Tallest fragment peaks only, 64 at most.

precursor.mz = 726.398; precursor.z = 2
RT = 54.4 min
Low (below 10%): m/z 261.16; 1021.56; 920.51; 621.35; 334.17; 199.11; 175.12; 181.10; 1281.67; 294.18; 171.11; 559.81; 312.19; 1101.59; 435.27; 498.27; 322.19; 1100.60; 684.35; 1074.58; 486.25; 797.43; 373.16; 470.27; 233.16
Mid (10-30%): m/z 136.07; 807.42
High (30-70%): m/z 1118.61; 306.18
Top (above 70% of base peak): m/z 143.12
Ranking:
#1 (cam)-IYPTIWWLFR (85%)
Modifications: carbamidomethylation on the N-terminus
Molecular formula: C75H102N16O14
Monoisotopic mass: 1450.7761 Da
Explained intensity: 99%
Backbone bonds with an ion: 9 of 9
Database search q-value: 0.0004
Protein: Glucose-6-phosphate 1-dehydrogenase (G6PD, P11413)
Location: 48-57
Measured neutral mass: 1450.781 Da
Annotated peaks:
175.12,y1+
322.19,y2+
435.27,y3+
621.35,y4+
807.42,y5+
920.51,y6+
1021.56,y7+
1118.61,y8+
559.81,y8++
1281.67,y9+
171.11,b1+
334.17,b2+
1100.60,y8-H2O+
1101.59,y8-NH3+
143.12,a1+
306.18,a2+
181.10,PT-H2O internal
199.11,PT internal
233.16,LF-CO internal
261.16,LF internal
294.18,PTI-H2O internal
312.19,PTI internal
373.16,WW internal
486.25,IWW internal
498.27,PTIW internal
684.35,PTIWW internal
797.43,PTIWWL internal
136.07,imm(Y)

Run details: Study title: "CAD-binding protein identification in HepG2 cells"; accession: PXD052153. The specimen is from Homo sapiens. The peptides come from proteins digested with trypsin. Spectra from Q Exactive, fragmentation method HCD.